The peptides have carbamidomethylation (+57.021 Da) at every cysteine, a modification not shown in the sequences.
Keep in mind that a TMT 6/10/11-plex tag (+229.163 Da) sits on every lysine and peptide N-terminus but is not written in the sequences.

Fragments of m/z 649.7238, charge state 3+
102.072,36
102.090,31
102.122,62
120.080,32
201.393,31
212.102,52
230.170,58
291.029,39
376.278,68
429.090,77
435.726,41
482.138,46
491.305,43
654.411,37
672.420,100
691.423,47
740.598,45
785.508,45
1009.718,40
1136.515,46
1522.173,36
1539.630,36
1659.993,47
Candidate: ELVTIIPNFSLDK [0.90]
Mods: only the fixed ones
Calculated monoisotopic mass: 1946.1494 Da
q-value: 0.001
Protein: DNA replication complex GINS protein PSF2 (Gins2, D3ZSY6)
Residues the ladder does not order: E1-T4, I6-F9, S10-L11
Assignments:
  376.28 y1
  491.31 y2
  691.42 y4
  672.42 b4
  785.51 b5
  654.41 b4-H2O
  120.08 Imm-F
  230.17 cleaved tag

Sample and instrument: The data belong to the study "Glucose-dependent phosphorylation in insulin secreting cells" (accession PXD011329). Origin (species): Rattus norvegicus. Experimental condition: strain: INS-1E; material: cell lysate; medium: Krebs-Ringer bicarbonate HEPES buffer; multiplexed conditions: high glucose 16.7 mM and low glucose 2.5 mM at 5, 30 and 60 min. Enzyme: trypsin. Spectra were acquired on LTQ Orbitrap Elite.